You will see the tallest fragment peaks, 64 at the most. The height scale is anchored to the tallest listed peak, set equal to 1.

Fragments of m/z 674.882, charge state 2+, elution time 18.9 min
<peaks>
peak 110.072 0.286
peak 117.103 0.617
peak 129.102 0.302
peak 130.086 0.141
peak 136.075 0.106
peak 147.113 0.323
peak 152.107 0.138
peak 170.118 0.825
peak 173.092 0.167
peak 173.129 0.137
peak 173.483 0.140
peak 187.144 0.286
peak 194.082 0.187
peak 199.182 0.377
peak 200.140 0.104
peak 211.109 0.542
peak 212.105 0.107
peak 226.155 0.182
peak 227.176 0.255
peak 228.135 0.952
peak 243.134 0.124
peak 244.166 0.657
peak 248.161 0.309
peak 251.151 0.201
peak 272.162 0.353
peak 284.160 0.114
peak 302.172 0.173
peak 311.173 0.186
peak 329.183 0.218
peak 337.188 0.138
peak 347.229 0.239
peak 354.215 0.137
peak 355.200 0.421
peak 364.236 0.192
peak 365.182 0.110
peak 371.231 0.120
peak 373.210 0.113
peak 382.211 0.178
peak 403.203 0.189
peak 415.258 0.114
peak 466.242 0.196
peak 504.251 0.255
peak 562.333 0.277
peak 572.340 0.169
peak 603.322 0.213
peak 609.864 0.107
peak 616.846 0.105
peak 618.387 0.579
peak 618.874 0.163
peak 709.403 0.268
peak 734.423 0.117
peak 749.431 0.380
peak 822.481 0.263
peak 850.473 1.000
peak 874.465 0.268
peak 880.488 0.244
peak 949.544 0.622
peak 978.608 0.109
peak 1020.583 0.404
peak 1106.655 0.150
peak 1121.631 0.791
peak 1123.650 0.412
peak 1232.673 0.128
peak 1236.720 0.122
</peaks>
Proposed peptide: VQTAVTMGK[hydroxyisobutyryl]VTK, probability 0.90
Modified residues: hydroxyisobutyrylation on K9
Formula: C58H105N15O19S
Theoretical neutral mass: 1347.7432 Da
Cleavages seen: 9 of 11
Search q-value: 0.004
Interpreted peaks:
<peaks>
peak 110.072 0.286 <?>
peak 117.103 0.617 <?>
peak 129.102 0.302 <y1-H2O>
peak 130.086 0.141 <y1-NH3>
peak 136.075 0.106 <?>
peak 147.113 0.323 <y1>
peak 152.107 0.138 <?>
peak 170.118 0.825 <?>
peak 173.092 0.167 <?>
peak 173.129 0.137 <?>
peak 173.483 0.140 <?>
peak 187.144 0.286 <?>
peak 194.082 0.187 <?>
peak 199.182 0.377 <?>
peak 200.140 0.104 <a2>
peak 211.109 0.542 <b2-NH3>
peak 212.105 0.107 <?>
peak 226.155 0.182 <?>
peak 227.176 0.255 <?>
peak 228.135 0.952 <b2>
peak 243.134 0.124 <?>
peak 244.166 0.657 <?>
peak 248.161 0.309 <y2>
peak 251.151 0.201 <?>
peak 272.162 0.353 <int. TAV>
peak 284.160 0.114 <?>
peak 302.172 0.173 <?>
peak 311.173 0.186 <b3-H2O>
peak 329.183 0.218 <b3>
peak 337.188 0.138 <?>
peak 347.229 0.239 <y3>
peak 354.215 0.137 <?>
peak 355.200 0.421 <?>
peak 364.236 0.192 <?>
peak 365.182 0.110 <?>
peak 371.231 0.120 <int. GK[hydroxyisobutyryl]V>
peak 373.210 0.113 <int. TAVT>
peak 382.211 0.178 <b4-H2O>
peak 403.203 0.189 <int. MGK[hydroxyisobutyryl]>
peak 415.258 0.114 <int. K[hydroxyisobutyryl]VT>
peak 466.242 0.196 <?>
peak 504.251 0.255 <int. TMGK[hydroxyisobutyryl]>
peak 562.333 0.277 <?>
peak 572.340 0.169 <?>
peak 603.322 0.213 <?>
peak 609.864 0.107 <?>
peak 616.846 0.105 <?>
peak 618.387 0.579 <y5>
peak 618.874 0.163 <?>
peak 709.403 0.268 <?>
peak 734.423 0.117 <?>
peak 749.431 0.380 <y6>
peak 822.481 0.263 <?>
peak 850.473 1.000 <y7>
peak 874.465 0.268 <?>
peak 880.488 0.244 <?>
peak 949.544 0.622 <y8>
peak 978.608 0.109 <?>
peak 1020.583 0.404 <y9>
peak 1106.655 0.150 <?>
peak 1121.631 0.791 <y10>
peak 1123.650 0.412 <?>
peak 1232.673 0.128 <y11-NH3>
peak 1236.720 0.122 <?>
</peaks>

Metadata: The sample comes from Mus musculus. The protease used was trypsin. Instrument and fragmentation method: Q Exactive Plus, HCD.